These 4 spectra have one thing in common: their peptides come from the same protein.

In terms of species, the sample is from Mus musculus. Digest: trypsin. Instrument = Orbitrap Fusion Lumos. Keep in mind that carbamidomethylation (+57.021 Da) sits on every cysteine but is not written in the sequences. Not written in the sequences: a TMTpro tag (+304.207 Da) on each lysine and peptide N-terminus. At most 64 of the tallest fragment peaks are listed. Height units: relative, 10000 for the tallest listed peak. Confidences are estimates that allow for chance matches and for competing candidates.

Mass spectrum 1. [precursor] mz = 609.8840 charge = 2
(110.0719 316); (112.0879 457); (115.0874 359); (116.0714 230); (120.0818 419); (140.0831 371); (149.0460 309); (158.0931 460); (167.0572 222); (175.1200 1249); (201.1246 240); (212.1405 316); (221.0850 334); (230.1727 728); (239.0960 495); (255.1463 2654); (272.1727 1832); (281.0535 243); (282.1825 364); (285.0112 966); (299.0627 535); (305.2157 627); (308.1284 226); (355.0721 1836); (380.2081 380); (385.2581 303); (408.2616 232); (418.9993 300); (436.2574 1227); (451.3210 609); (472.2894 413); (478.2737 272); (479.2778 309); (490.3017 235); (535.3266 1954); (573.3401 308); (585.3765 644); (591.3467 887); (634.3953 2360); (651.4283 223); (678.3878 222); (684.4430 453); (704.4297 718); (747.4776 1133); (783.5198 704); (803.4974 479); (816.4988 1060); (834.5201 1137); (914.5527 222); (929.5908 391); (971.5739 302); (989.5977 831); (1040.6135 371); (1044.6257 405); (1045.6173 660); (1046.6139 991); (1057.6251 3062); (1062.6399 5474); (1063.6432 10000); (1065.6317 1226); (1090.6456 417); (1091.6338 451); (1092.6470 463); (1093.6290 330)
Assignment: MVVLSLPR
Confidence: secure, 99%
Ion assignments: 112.0879 -> immonium R-NH3, 158.0931 -> y1-NH3+, 175.1200 -> y1+, 255.1463 -> y2-NH3+, 272.1727 -> y2+, 305.2157 -> whole tag, 385.2581 -> y3+, 408.2616 -> a1+, 436.2574 -> b1+, 472.2894 -> y4+, 535.3266 -> b2+, 585.3765 -> y5+, 634.3953 -> b3+, 684.4430 -> y6+, 747.4776 -> b4+, 783.5198 -> y7+, 816.4988 -> b5-H2O+, 834.5201 -> b5+, 929.5908 -> b6-H2O+

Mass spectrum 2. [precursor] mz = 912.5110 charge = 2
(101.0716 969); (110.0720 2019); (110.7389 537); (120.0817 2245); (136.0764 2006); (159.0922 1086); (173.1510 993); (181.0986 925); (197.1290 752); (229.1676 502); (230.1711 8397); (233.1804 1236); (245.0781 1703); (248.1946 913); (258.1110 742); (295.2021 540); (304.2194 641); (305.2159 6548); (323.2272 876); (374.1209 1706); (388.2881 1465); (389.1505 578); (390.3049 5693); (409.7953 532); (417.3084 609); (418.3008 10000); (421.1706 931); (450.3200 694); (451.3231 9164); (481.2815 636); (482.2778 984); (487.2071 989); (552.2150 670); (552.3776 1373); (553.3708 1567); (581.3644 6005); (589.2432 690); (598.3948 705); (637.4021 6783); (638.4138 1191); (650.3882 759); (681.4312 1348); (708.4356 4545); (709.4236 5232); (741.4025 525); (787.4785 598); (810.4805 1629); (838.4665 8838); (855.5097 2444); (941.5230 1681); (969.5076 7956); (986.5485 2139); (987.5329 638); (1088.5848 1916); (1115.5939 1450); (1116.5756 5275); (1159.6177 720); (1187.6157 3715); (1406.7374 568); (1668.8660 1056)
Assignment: LYQEMFAWK
Confidence: secure, 99%
Ion assignments: 101.0716 -> immonium Q, 120.0817 -> immonium F, 136.0764 -> immonium Y, 159.0922 -> immonium W, 258.1110 -> int. QE, 305.2159 -> whole tag, 389.1505 -> int. QEM, 390.3049 -> a1+, 418.3008 -> b1+, 421.1706 -> int. YQE, 451.3231 -> y1+, 552.2150 -> int. YQEM, 553.3708 -> a2+, 581.3644 -> b2+, 637.4021 -> y2+, 681.4312 -> a3+, 708.4356 -> y3+, 709.4236 -> b3+, 838.4665 -> b4+, 855.5097 -> y4+, 969.5076 -> b5+, 986.5485 -> y5+, 1088.5848 -> a6+, 1115.5939 -> y6+, 1116.5756 -> b6+, 1159.6177 -> a7+, 1187.6157 -> b7+

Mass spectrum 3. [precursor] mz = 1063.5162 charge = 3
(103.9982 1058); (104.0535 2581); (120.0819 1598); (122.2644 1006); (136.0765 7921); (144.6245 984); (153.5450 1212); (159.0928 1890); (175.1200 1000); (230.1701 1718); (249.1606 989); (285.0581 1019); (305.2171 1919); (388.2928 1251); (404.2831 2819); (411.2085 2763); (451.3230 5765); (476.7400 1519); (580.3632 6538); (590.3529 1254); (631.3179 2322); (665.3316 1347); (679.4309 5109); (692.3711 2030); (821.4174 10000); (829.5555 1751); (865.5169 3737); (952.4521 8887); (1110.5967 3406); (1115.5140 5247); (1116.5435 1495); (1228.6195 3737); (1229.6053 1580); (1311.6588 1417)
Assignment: VCQEMYLTYGDGEEVGGMWVEK
Confidence: secure, 99%
Ion assignments: 104.0535 -> immonium M, 136.0765 -> immonium Y, 159.0928 -> immonium W, 305.2171 -> whole tag, 404.2831 -> b1+, 451.3230 -> y1+, 580.3632 -> y2+, 679.4309 -> y3+, 692.3711 -> b3+, 821.4174 -> b4+, 865.5169 -> y4+, 952.4521 -> b5+, 1110.5967 -> y7+, 1115.5140 -> b6+, 1228.6195 -> b7+, 1311.6588 -> b8-H2O+

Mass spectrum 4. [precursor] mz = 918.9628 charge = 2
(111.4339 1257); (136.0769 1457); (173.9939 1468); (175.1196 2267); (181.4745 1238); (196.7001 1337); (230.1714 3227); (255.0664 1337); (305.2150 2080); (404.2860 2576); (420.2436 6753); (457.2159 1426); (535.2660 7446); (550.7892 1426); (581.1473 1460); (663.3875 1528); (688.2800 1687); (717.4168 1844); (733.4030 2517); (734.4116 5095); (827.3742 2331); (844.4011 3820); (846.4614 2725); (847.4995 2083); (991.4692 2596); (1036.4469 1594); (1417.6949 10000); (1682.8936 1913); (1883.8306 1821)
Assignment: DPTVEFPPDLCSR
Confidence: secure, 99%
Ion assignments: 175.1196 -> y1+, 305.2150 -> whole tag, 420.2436 -> b1+, 535.2660 -> y4+, 717.4168 -> b4+, 827.3742 -> y7-NH3+, 844.4011 -> y7+, 846.4614 -> b5+, 991.4692 -> y8+, 1417.6949 -> y12+

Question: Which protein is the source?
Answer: Cytoplasmic dynein 1 heavy chain 1 (Dync1h1, Q9JHU4).